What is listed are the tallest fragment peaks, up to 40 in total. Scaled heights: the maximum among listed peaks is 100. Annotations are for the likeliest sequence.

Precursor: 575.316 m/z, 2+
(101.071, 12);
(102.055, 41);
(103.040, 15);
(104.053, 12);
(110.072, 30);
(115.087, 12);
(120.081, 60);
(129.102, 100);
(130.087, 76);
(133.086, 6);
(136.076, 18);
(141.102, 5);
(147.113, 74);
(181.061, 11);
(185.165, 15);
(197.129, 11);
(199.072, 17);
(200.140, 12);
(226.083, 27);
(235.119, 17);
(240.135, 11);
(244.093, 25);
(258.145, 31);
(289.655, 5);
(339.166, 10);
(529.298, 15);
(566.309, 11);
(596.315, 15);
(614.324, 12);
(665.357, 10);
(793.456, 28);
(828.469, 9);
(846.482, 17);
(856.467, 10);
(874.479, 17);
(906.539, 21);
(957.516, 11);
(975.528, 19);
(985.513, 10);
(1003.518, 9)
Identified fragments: {"y1 +K": 147.113, "y6": 793.456, "y7 +L": 906.539, "b2 +EN": 244.093, "b5 +LTR": 614.324, "b7 +LF": 874.479, "b8 +E": 1003.518, "y1-H2O": 129.102, "y1-NH3": 130.087, "y2-H2O": 258.145, "b2-H2O": 226.083, "b3-H2O": 339.166, "b5-H2O": 596.315, "b7-H2O": 856.467, "b8-H2O": 985.513, "a1": 102.055, "a7": 846.482, "a8": 975.528, "p-H2O²⁺": 566.309, "F immonium": 120.081}
Ranked matches: {"ENLTRLFEK": "confident"}
Modified residues: none
Monoisotopic mass: 1148.6190 Da
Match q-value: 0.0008
Source protein: Transcription elongation factor SPT6 (Supt6h, Q62383)
Position in protein: 411-419
Protein's organism: Mus musculus
Measured neutral mass: 1148.617 Da

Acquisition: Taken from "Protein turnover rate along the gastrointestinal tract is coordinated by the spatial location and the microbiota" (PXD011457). Sample origin: Mus musculus. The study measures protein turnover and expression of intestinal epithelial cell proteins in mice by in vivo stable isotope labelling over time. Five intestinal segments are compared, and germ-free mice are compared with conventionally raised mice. Conditions of this sample: fraction: SAX fraction pH 11. Digestion was done with trypsin. The method of fragmentation was HCD.